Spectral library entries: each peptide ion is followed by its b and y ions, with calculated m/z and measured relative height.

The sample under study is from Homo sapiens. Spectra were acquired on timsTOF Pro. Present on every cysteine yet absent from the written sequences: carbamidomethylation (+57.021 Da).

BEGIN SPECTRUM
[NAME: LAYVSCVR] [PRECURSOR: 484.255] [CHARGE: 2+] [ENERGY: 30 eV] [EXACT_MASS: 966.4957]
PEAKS
• 348.1918[0.44] b3
• 434.2180[0.67] y3
• 521.2501[1.00] y4
• 620.3185[0.40] y5
• 783.3818[0.73] y6
• 854.4189[0.54] y7
END SPECTRUM

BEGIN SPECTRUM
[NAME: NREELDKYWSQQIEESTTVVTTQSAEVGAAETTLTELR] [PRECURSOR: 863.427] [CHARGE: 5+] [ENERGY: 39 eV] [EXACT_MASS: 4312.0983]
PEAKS
• 518.2933[0.71] y4
• 732.4250[0.67] y6
• 833.4727[1.00] y7
• 888.9523[0.52] y17 2+
• 910.4341[0.45] b14 2+
• 962.5153[0.79] y8
• 1033.5524[0.48] y9
• 1161.6110[0.50] y11
• 1169.0533[0.82] b19 2+
• 1321.6172[0.63] b10
END SPECTRUM

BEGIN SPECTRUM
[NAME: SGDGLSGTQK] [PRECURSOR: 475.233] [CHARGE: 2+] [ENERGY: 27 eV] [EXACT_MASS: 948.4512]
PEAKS
• 260.0877[0.73] b3
• 433.2405[0.67] y4
• 520.2726[0.48] y5
• 633.3566[1.00] y6
• 690.3781[0.63] y7
• 805.4050[0.61] y8
END SPECTRUM

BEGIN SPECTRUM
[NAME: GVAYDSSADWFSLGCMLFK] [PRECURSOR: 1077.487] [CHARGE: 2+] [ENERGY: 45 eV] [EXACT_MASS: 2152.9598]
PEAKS
• 294.1812[0.98] y2
• 538.3058[0.39] y4
• 593.2566[0.95] b6
• 680.2886[0.80] b7
• 698.3364[0.79] y5
• 751.3257[1.00] b8
• 755.3579[0.81] y6
• 868.4420[0.83] y7
• 955.4740[0.94] y8
• 1102.5424[0.50] y9
• 1286.5323[0.90] b12
• 1456.6379[0.49] b14
END SPECTRUM

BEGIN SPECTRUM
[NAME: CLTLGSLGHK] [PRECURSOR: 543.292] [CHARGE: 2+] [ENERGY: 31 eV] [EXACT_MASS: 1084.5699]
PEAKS
• 341.1932[0.77] y3
• 375.1697[0.70] b3
• 598.3307[1.00] y6
• 711.4148[0.21] y7
• 745.3913[0.57] b7
• 812.4625[0.56] y8
• 925.5466[0.18] y9
• 939.4717[0.75] b9
END SPECTRUM

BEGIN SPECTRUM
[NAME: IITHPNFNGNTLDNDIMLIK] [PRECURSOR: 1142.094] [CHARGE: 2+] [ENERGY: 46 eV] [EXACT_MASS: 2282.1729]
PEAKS
• 373.2809[1.00] y3
• 465.2820[0.65] b4
• 504.3214[0.64] y4
• 562.3348[0.68] b5
• 617.4055[0.40] y5
• 676.3777[0.35] b6
• 732.4324[0.43] y6
• 823.4461[0.45] b7
• 846.4753[0.53] y7
• 937.4890[0.35] b8
• 961.5023[0.23] y8
• 994.5105[0.35] b9
• 1074.5863[0.28] y9
• 1108.5535[0.10] b10
• 1175.6340[0.35] y10
• 1209.6011[0.17] b11
• 1322.6852[0.32] b12
• 1346.6985[0.35] y12
• 1437.7122[0.17] b13
• 1666.7820[0.27] b15
END SPECTRUM

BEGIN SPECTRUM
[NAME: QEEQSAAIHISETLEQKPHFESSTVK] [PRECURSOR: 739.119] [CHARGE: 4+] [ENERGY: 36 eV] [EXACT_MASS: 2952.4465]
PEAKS
• 387.1510[0.57] b3
• 521.2930[0.47] y5
• 580.3090[0.36] y10 2+
• 597.7911[0.61] b11 2+
• 650.3356[0.36] y6
• 744.3159[0.50] b7
• 765.4016[0.24] y13 2+
• 857.4000[0.34] b8
• 880.4467[0.33] y15 2+
• 923.9627[0.50] y16 2+
• 934.4629[0.42] y8
• 961.9763[0.49] b17 2+
• 980.5048[0.51] y17 2+
• 1010.5027[0.30] b18 2+
• 1031.5156[1.00] y9
• 1049.0342[0.46] y18 2+
END SPECTRUM

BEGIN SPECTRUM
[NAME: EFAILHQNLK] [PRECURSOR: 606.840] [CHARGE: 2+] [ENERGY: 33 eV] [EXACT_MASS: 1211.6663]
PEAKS
• 348.1554[0.42] b3
• 374.2398[0.22] y3
• 502.2984[0.95] y4
• 639.3573[0.88] y5
• 752.4413[0.88] y6
• 839.4410[0.48] b7
• 865.5254[0.62] y7
• 936.5625[1.00] y8
• 1066.5680[0.44] b9
• 1083.6310[0.76] y9
END SPECTRUM

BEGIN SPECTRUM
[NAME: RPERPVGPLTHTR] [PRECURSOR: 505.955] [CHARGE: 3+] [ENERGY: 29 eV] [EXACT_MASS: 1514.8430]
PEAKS
• 276.1666[0.05] y2
• 383.2037[1.00] b3
• 396.7274[0.68] b7 2+
• 413.2256[0.40] y3
• 445.2538[0.49] b8 2+
• 501.7958[0.41] b9 2+
• 514.2732[0.42] y4
• 539.3049[0.60] b4
• 552.3196[0.69] b10 2+
• 620.8491[0.53] b11 2+
• 627.3573[0.72] y5
• 680.3782[0.54] y12 2+
• 724.4100[0.16] y6
• 781.4315[0.59] y7
• 880.4999[0.45] y8
• 977.5527[0.38] y9
END SPECTRUM

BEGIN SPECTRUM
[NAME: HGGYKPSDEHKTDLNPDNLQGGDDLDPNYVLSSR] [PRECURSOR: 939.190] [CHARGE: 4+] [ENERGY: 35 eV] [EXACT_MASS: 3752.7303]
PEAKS
• 252.1091[0.44] b3
• 262.1510[0.25] y2
• 349.1830[0.44] y3
• 462.2671[0.52] y4
• 468.2509[0.63] y8 2+
• 486.2145[0.43] b9 2+
• 525.7643[0.31] y9 2+
• 543.2674[0.50] b5
• 554.7440[0.70] b10 2+
• 561.3355[0.54] y5
• 582.3064[0.44] y10 2+
• 669.3153[0.43] b12 2+
• 697.3333[0.37] y12 2+
• 724.3988[0.35] y6
• 726.8287[0.40] b13 2+
• 727.3522[0.11] b7
• 754.3548[0.67] y14 2+
• 783.3708[0.38] b14 2+
• 818.3841[0.22] y15 2+
• 838.4418[0.24] y7
• 840.3923[0.58] b15 2+
• 842.3792[0.33] b8
• 874.9261[0.58] y16 2+
• 888.9186[0.30] b16 2+
• 931.9476[0.30] y17 2+
• 935.4945[1.00] y8
• 946.4321[0.50] b17 2+
• 971.4218[0.45] b9
• 1003.4536[0.20] b18 2+
• 1037.9874[0.46] y19 2+
• 1050.5215[0.84] y9
• 1059.9956[0.27] b19 2+
• 1124.0249[0.40] b20 2+
• 1152.5356[0.34] b21 2+
• 1163.6055[0.35] y10
• 1238.5598[0.46] b23 2+
• 1278.6324[0.28] y11
• 1296.0732[0.48] b24 2+
• 1352.6154[0.31] b25 2+
• 1393.6594[0.46] y12
• 1410.1288[0.34] b26 2+
• 1450.6809[0.10] y13
• 1507.7023[0.41] y14
• 1635.7609[0.37] y15
END SPECTRUM